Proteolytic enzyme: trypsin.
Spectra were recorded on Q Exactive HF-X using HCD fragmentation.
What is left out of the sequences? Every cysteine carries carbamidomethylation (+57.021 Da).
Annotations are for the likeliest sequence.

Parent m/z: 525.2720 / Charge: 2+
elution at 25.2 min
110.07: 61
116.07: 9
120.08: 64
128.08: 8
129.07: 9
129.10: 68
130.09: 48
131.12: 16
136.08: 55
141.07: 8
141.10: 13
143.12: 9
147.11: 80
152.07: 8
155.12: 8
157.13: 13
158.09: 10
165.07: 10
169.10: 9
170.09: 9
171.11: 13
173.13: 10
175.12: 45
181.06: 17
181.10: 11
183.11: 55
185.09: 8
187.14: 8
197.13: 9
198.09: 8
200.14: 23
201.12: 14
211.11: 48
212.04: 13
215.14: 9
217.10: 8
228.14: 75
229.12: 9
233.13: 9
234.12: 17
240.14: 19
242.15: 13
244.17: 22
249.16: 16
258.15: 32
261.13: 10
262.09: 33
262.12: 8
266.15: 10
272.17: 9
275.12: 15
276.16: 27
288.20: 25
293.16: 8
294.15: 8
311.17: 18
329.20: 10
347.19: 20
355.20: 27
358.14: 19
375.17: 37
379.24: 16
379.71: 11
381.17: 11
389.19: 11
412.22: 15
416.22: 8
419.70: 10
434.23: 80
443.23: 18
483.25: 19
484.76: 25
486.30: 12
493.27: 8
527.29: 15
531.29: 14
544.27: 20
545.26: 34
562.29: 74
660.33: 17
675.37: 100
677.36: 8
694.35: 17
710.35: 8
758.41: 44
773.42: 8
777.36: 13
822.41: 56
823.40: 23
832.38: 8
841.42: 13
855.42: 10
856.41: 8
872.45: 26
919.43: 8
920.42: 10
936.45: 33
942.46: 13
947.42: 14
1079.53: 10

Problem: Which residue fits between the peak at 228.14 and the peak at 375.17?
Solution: The difference is 147.03, which corresponds to methionine (M) with oxidation, residue mass 147.04.

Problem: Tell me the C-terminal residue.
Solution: Residue: lysine (K).

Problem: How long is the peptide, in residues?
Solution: Its length is 9 residues.

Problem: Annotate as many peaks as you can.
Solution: 129.10 y1-H2O | 130.09 y1-NH3 | 147.11 y1 | 200.14 a2 | 211.11 b2-NH3 | 228.14 b2 | 258.15 y2-H2O | 276.16 y2 | 311.17 b3-CH4SO | 347.19 y3 | 358.14 b3-NH3 | 375.17 b3 | 389.19 int. M(ox)LQ | 416.22 y4-H2O | 434.23 y4 | 493.27 precursor-CH4SO^2+ | 544.27 y5-H2O | 545.26 y5-NH3 | 562.29 y5 | 675.37 y6 | 758.41 y7-CH4SO | 822.41 y7 | 872.45 y8-CH4SO | 919.43 y8-NH3 | 936.45 y8

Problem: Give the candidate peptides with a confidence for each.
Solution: LNM(ox)LQSAEK
Match probability: 99%

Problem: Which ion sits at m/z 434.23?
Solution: What appears at m/z 434.23 is y4, namely the last 4 residues (SAEK), charge 1+.

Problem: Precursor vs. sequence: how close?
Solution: Referenced to the computed m/z of 525.2684, the error is +6.8 ppm.